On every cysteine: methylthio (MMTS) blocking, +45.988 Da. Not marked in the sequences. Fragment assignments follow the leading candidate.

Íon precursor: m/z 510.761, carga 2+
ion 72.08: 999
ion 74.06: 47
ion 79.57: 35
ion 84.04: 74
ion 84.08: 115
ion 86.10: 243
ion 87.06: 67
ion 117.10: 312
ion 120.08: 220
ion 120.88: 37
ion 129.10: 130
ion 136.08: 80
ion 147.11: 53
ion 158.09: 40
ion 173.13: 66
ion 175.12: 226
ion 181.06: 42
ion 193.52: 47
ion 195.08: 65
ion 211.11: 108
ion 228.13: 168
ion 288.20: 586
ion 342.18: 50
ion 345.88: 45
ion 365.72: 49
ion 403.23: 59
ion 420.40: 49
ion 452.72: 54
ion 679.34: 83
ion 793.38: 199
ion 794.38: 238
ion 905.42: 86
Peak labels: 175.12: y1+ | 288.20: y2+ | 403.23: y3+ | 679.34: y5+ | 793.38: y6+ | 228.13: b2+ | 342.18: b3+ | 158.09: y1-NH3+ | 452.72: y7-NH3++ | 211.11: b2-NH3+ | 72.08: Imm-V | 84.04: Imm-E-H2O | 86.10: Imm-L/I | 87.06: Imm-N | 120.08: Imm-F
Peptide candidates:
* VQNFEDLR (0.98)
Formula: C44H69N13O15 | Share of listed intensity explained: 68% | Residues whose order the peaks leave open: V1-Q2, F4-E5

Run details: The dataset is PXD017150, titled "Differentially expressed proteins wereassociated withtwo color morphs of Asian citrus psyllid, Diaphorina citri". Organism: Diaphorina citri. The proteins had been digested by trypsin. Run on Q Exactive.